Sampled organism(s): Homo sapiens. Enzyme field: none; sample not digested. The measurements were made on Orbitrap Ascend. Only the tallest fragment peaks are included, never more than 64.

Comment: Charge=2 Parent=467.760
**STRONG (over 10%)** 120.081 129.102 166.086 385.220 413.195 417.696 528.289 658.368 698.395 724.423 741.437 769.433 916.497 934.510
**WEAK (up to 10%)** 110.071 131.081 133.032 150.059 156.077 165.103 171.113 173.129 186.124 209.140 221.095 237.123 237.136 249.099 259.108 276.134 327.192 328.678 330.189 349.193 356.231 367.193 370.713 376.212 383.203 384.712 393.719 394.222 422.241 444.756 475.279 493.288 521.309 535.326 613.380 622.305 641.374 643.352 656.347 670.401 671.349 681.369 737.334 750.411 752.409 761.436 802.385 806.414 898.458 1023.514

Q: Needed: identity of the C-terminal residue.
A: The residue is phenylalanine (F).

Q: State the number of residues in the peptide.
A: Length: 9 residues.

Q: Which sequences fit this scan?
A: KARGDLGAF
Estimated probability: 0.99
Next best: none

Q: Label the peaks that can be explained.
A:
934.510 precursor
120.081 immonium F
741.437 a8
769.433 b8
698.395 b7
166.086 y1
385.220 b8^2
528.289 b5
237.123 y2
752.409 b8-17
806.414 y8
641.374 b6
681.369 b7-17
171.113 int LG
376.212 b8-18^2
613.380 a6
670.401 a7
Further peaks fit a co-eluting peptide: FQHVGKAF (2+), giving b2 276.134, b3 413.195, y4 422.241, y5 521.309, y6 658.368